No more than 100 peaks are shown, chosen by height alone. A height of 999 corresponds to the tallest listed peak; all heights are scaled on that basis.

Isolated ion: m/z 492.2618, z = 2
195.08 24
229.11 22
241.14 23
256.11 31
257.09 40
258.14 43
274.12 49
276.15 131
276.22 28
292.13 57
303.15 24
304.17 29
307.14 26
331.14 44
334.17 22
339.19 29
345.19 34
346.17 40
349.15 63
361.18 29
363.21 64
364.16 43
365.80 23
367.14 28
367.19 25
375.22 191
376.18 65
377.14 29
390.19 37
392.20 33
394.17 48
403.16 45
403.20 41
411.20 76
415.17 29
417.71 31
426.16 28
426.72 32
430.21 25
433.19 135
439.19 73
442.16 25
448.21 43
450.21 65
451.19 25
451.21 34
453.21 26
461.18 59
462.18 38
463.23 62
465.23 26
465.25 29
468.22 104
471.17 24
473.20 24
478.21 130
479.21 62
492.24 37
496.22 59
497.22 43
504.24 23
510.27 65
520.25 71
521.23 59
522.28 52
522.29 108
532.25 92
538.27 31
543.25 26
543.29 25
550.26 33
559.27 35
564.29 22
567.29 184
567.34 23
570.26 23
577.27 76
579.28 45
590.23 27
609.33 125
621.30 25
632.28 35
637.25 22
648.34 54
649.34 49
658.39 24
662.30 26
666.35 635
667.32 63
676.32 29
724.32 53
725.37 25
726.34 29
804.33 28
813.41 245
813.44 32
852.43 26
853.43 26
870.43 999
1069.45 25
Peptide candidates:
#1 IGFGSFVEK: 0.99
Modified residues: none; Precursor mass error: -3.4 ppm; Explained intensity: 43%; Bonds covered: 7 of 8; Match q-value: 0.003; Stretches of unproven order: E8-K9
Matched peaks: 274.12 int FGS-H2O, 276.15 y2, 292.13 int FGS, 349.15 int GFGS, 375.22 y3, 376.18 int FVE, 426.72 y8-H2O^2, 522.29 y4, 609.33 y5, 648.34 y6-H2O, 666.35 y6, 813.41 y7, 870.43 y8

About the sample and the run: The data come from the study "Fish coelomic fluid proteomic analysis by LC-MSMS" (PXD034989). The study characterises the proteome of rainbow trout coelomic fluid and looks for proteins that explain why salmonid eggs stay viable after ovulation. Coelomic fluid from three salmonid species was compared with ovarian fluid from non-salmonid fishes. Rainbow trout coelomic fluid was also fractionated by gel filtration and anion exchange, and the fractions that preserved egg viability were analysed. Proteolysis: trypsin. What were the spectra measured on? timsTOF Pro.